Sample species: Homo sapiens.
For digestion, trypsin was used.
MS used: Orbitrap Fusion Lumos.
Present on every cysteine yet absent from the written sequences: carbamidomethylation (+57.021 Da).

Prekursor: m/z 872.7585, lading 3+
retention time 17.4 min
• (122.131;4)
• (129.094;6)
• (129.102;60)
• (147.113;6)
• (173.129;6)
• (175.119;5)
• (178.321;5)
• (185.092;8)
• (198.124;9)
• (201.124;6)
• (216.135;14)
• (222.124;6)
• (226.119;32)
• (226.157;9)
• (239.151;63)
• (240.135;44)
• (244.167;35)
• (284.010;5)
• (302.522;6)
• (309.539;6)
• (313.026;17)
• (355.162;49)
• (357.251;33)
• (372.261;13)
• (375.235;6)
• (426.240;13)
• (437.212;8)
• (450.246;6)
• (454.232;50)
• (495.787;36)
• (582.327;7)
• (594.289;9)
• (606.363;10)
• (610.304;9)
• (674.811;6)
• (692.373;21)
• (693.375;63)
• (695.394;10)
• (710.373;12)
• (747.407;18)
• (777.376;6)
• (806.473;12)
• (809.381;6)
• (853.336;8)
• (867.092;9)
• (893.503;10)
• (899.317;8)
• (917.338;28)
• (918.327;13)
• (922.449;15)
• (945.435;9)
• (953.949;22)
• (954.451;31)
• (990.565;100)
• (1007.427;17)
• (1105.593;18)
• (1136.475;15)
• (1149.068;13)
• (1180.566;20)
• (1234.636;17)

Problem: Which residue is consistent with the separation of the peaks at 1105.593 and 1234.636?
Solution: Taking the difference yields 129.043, in agreement with glutamate (E), residue mass 129.043.

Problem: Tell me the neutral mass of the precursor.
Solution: With 1.00728 as the proton mass, (m/z − 1.00728) × 3 = 2615.254 Da.

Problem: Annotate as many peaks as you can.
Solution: 990.565 [y9], 239.151 [b2-H2O], 129.102 [y1-H2O], 454.232 [int PQEV], 355.162 [int PQE], 240.135 [b2-NH3], 495.787 [y9++], 244.167 [y2], 226.119 [int PQ], 954.451 [y17++ isotope], 953.949 [y17++], 692.373 [b6-H2O], 1180.566 [y21++], 1105.593 [y10], 1234.636 [y11], 216.135 [int SK], 372.261 [y3], 806.473 [y7], 606.363 [y5], 893.503 [y8], 226.157 [y2-H2O], 945.435 [y17-NH3++], 867.092 [parent-NH3+++], 594.289 [b5-NH3], 198.124 [int PQ-CO], 185.092 [int PS], 201.124 [int SI], 173.129 [int SI-CO], 147.113 [y1]

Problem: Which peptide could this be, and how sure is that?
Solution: QKPQEVPQENGM(+15.99)EDPSISFSKPK
Probability: 99%

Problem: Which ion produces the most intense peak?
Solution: What appears at m/z 990.565 is y9, namely the last 9 residues (PSISFSKPK), charge 1+.

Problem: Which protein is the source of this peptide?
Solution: Nucleolar protein 56 (NOP56, O00567), residues 485 to 507.

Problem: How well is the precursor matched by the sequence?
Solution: The expected m/z is 872.7585, making the error 0.0 ppm.

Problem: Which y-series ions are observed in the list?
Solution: y1, y2, y3, y5, y7, y8, y9, y10, y11, y17 and y21.